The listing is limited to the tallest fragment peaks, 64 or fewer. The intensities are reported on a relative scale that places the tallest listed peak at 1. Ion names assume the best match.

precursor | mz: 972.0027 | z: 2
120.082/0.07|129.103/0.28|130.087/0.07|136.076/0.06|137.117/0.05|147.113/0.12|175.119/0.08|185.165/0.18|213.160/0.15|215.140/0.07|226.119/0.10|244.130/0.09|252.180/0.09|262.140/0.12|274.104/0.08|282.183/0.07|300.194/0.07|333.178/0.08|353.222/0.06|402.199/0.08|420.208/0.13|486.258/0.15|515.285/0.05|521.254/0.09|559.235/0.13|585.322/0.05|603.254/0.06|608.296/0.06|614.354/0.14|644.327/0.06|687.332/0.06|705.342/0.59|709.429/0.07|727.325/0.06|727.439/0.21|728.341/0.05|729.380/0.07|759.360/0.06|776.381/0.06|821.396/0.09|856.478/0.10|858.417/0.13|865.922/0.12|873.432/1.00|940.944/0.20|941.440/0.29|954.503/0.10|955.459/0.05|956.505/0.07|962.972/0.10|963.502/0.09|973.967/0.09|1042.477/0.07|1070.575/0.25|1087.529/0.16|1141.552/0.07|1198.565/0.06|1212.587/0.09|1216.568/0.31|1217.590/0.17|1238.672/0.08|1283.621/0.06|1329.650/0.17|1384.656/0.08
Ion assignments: y_1-H2O (129.103); y_1-NH3 (130.087); y_1 (147.113); a_2 (185.165); b_2 (213.160); y_2-H2O (244.130); y_2 (262.140); int(SAD) (274.104); b_3-H2O (282.183); b_3 (300.194); y_3 (333.178); b_4-H2O (353.222); y_4-H2O (402.199); y_4 (420.208); b_5 (486.258); y_5 (521.254); int(PSTSAD) (559.235); y_6 (608.296); b_6 (614.354); y_7-H2O (687.332); y_7 (705.342); b_7-H2O (709.429); b_7 (727.439); y_14^2 (729.380); y_8-NH3 (759.360); y_8 (776.381); b_8 (856.478); y_17^2 (865.922); y_9 (873.432); y_10-H2O (954.503); precursor-NH3^2 (963.502); b_10 (1070.575); y_11 (1087.529); y_12-H2O (1198.565); y_12 (1216.568); b_12 (1238.672); y_13 (1329.650)
Best match: LVSADKIEDVPAPSTSADK, probability 0.99
Monoisotopic mass: 1941.9895 Da | Error: +0.7 ppm | Taxon: Homo sapiens | Order not shown by the fragments: L1-V2, A4-D5, D9-V10

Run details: The specimen is from Homo sapiens. The study asks how similar mesenchymal stem cells derived from human embryonic stem cells are to bone marrow-derived mesenchymal stem cells, using the parental embryonic stem cells as reference, by RNA-seq and SILAC proteomics. For proteomics, the three cell types were SILAC-labelled (light, medium, heavy) and mixed 1:1:1. Each mix was split into cytosolic, nuclear and chromatin-bound fractions in three replicates, and each was analysed in 12 peptide fractions. Fragmentation used: HCD.